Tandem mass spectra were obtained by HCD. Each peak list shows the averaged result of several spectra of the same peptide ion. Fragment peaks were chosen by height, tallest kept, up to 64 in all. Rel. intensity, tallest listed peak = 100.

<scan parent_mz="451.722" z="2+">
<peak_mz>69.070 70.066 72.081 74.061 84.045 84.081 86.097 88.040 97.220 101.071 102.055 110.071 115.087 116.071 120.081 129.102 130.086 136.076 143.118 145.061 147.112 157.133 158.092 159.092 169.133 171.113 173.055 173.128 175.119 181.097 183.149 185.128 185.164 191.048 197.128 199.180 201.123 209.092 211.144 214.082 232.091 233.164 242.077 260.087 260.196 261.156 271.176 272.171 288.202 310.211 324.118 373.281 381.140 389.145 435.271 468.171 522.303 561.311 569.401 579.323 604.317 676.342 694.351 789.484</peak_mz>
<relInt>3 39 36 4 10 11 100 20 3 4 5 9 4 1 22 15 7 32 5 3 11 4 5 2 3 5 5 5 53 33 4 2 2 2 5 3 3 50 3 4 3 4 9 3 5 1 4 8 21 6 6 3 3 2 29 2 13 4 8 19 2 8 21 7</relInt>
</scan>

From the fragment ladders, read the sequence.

Precursor record: m/z 451.722 | charge 2+ | neutral mass 901.429 Da.

y ions read from the C-terminal end; the starting point is water plus a proton (19.018):
y1 175.119: +156.101 = R
y2 288.202: +113.083 = L/I
y3 435.271: +147.069 = F
y4 522.303: +87.032 = S
y5 579.323: +57.020 = G
y6 694.351: +115.028 = D
Delta mass, final y ion to intact peptide (MH+): 208.09 = maybe A + H; order not shown

Beginning at a proton (1.007), read the b ions from the N-terminus:
b2 209.092: +208.085 = maybe A + H; order not shown
b3 324.118: +115.026 = D
b4 381.140: +57.022 = G
b5 468.171: +87.031 = S
From the last b ion up to MH+ less water: 416.26 = an unassigned stretch

The steps fix [208.085 Da]DGSFLR, where a mass stands for residues that they leave open. I and L are not distinguished.

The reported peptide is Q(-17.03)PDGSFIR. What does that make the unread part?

208.085: Q(-17.03)P, 208.085 by calculation
Its calculated mass is 901.429 Da, and the precursor gives 901.429.

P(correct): 0.99
Interpreted peaks: 175.119 = y1 | 288.202 = y2 | 435.271 = y3 | 522.303 = y4 | 579.323 = y5 | 694.351 = y6 | 209.092 = b2 | 324.118 = b3 | 381.140 = b4 | 468.171 = b5 | 158.092 = y1-NH3 | 271.176 = y2-NH3 | 561.311 = y5-H2O | 676.342 = y6-H2O | 84.045 = a1 | 181.097 = a2 | 145.061 = int GS | 173.055 = int DG | 233.164 = int FI-CO | 242.077 = int DGS-H2O | 260.087 = int DGS | 261.156 = int FI | 70.066 = immonium P | 86.097 = immonium L/I | 88.040 = immonium D | 120.081 = immonium F